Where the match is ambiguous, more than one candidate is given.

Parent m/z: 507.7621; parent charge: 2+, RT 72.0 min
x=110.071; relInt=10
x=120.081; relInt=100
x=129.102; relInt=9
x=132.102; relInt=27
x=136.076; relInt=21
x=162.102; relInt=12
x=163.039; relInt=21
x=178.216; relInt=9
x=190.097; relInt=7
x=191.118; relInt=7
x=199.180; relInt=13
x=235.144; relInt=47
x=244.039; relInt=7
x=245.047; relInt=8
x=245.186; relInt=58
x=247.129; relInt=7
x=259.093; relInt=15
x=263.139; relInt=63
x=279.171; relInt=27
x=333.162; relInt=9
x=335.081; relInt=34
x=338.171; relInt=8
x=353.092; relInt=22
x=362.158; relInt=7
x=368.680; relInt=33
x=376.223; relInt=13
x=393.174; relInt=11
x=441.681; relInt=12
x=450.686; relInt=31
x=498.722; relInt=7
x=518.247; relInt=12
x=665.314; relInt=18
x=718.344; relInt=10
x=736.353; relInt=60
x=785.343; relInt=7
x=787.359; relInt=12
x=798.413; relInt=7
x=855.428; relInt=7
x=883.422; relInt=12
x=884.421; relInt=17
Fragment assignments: Imm-H 110.071; Imm-F 120.081; y1 132.102; y2 279.171; b6++ 333.162; b3 362.158; b7++ 368.680; b5 518.247; b6 665.314; b7-H2O 718.344; b7 736.353; a8 855.428; b8 883.422
Best match: SHHGVFAFL
Estimated probability: 99%
Other candidates: nothing close
Modified residues: none | Monoisotopic mass: 1013.5083 Da | Error: +1.3 ppm | Share of listed intensity explained: 41% | Cleavages seen: 5 of 8 | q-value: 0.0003 | Taxon: Homo sapiens

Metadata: The sample was obtained from Homo sapiens. The sample: extract: HLA-I bound peptides (immunoprecipitation). Enzyme: none (no digestion step). The instrument in this experiment was Orbitrap Fusion Lumos; ions were fragmented by HCD.